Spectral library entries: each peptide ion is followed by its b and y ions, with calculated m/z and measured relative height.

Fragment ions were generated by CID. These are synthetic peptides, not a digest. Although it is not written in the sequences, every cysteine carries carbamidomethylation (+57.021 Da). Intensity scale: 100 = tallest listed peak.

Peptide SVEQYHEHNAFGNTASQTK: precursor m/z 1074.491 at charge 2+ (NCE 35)
376.219 3 y3
444.209 2 b4
463.251 18 y4
534.288 12 y5
562.741 2 b9^2
598.260 2 b10^2
607.272 8 b5
635.336 14 y6
638.307 1 y12^2
671.794 3 b11^2
700.305 1 b12^2
744.331 25 b6
749.379 10 y7
757.326 7 b13^2
771.358 20 y14^2
806.400 55 y8
807.850 11 b14^2
843.369 18 b15^2
852.890 22 y15^2
873.374 63 b7
886.885 11 b16^2
916.919 21 y16^2
950.914 25 b17^2
953.469 53 y9
981.440 28 y17^2
1001.438 24 b18^2
1010.433 64 b8
1024.506 49 y10
1030.975 3 y18^2
1124.476 44 b9
1138.549 65 y11
1195.513 62 b10
1275.608 100 y12
1342.581 75 b11
1399.603 17 b12
1404.650 55 y13
1513.646 28 b13
1541.709 50 y14
1614.693 11 b14
1685.730 30 b15
1704.772 10 y15
1772.762 9 b16
1900.821 5 b17

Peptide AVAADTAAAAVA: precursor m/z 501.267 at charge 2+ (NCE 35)
171.113 12 b2
189.123 19 y2
242.150 12 b3
260.160 31 y3
313.187 12 b4
331.198 12 y4
402.235 12 y5
428.214 37 b5
473.272 31 y6
529.262 12 b6
574.320 31 y7
600.299 19 b7
671.336 37 b8
689.346 12 y8
742.373 81 b9
760.384 12 y9
813.410 100 b10
912.479 25 b11

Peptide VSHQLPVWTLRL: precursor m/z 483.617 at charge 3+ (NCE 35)
187.108 2 b2
226.616 2 b4^2
251.671 6 y4^2
283.158 2 b5^2
288.203 10 y2
324.167 15 b3
331.685 51 b6^2
344.711 100 y5^2
381.219 86 b7^2
394.245 5 y6^2
401.287 41 y3
442.771 35 y7^2
452.225 5 b4
474.259 58 b8^2
499.313 2 y8^2
502.335 86 y4
524.782 17 b9^2
563.343 3 y9^2
565.309 24 b5
581.324 6 b10^2
659.375 24 b11^2
662.362 14 b6
675.388 2 y11^2
688.414 97 y5
761.430 59 b7
787.482 4 y6
884.535 1 y7
947.510 3 b8